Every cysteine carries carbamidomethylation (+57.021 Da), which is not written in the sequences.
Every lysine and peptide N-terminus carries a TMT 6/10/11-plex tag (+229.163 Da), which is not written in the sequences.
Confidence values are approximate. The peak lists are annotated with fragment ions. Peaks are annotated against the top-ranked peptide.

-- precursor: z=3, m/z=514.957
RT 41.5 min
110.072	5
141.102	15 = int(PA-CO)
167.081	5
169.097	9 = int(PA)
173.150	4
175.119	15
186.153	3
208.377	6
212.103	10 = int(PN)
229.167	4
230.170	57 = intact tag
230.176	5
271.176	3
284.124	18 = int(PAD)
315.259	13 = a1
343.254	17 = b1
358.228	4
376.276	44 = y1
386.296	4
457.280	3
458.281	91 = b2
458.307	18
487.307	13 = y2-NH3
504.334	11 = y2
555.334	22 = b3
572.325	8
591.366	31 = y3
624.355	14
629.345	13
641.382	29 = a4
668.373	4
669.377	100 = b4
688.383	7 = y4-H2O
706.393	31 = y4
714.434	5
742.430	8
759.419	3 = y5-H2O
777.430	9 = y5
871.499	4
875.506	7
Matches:
1. IDPNPADSQK: very strong, 99%
Mods: only the fixed ones
Formula: C61[13C]8H113N15[15N]2O22
Matched intensity: 79%
Bonds covered: 9 of 9
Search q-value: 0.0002
From protein: TIP41-like protein (TIPRL, O75663)
Residues: 258-267
Taxon: Homo sapiens
Precursor neutral mass: 1541.849 Da

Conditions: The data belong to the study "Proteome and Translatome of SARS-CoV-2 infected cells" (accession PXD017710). Biological source: Homo sapiens. Experimental condition: run type: fraction series; material: cells; fraction: 3. Proteolysis was carried out with trypsin. Instrument: Q Exactive HF (fragmentation by HCD).